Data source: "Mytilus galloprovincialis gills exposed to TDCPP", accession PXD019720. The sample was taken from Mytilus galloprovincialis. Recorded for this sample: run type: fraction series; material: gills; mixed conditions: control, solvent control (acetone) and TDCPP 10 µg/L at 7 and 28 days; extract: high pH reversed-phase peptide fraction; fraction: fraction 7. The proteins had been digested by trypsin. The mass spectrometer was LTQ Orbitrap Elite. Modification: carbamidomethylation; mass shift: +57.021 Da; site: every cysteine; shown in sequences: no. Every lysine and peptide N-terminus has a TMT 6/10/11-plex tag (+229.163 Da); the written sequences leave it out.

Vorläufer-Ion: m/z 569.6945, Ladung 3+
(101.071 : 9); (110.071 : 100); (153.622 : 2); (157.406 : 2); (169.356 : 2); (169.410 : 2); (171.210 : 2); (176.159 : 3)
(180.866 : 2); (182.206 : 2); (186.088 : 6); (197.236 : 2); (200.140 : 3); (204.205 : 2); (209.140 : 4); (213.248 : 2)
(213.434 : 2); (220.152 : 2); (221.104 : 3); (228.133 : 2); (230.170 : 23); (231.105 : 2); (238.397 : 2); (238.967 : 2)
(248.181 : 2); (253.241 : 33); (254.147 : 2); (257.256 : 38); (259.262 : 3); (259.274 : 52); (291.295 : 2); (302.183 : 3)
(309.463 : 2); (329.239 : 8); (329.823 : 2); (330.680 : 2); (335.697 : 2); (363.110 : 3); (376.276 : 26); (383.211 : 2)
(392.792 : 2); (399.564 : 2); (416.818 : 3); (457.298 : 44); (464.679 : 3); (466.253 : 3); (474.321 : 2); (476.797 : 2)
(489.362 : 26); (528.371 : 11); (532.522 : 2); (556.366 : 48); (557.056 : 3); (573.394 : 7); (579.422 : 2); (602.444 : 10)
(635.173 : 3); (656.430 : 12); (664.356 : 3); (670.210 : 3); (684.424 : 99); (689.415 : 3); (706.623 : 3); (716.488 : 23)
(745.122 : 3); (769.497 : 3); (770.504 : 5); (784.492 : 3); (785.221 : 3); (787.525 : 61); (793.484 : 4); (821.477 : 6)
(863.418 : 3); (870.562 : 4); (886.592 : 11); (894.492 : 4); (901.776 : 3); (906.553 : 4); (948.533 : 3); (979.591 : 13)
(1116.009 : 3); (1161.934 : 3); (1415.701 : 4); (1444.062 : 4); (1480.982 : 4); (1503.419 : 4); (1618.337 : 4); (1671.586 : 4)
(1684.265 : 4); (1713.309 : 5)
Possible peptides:
  VQVQHVANLIK | near certain
Mods: only the fixed ones
Formula: C72[13C]8H137N19[15N]2O19
Monoisotopic mass: 1706.0609 Da
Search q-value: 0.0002
Species: Mytilus galloprovincialis
Order not fixed by the main ion series: none
Interpreted peaks:
| m/z | ion |
|---|---|
| 376.276 | y1 |
| 489.362 | y2 |
| 602.444 | y3 |
| 716.488 | y4 |
| 787.525 | y5 |
| 886.592 | y6 |
| 329.239 | b1 |
| 457.298 | b2 |
| 556.366 | b3 |
| 684.424 | b4 |
| 821.477 | b5 |
| 770.504 | y5-NH3 |
| 528.371 | a3 |
| 656.430 | a4 |
| 793.484 | a5 |
| 186.088 | internal AN |
| 200.140 | internal QV-CO |
| 228.133 | internal QV |
| 101.071 | imm Q |
| 110.071 | imm H |
| 230.170 | cleaved tag |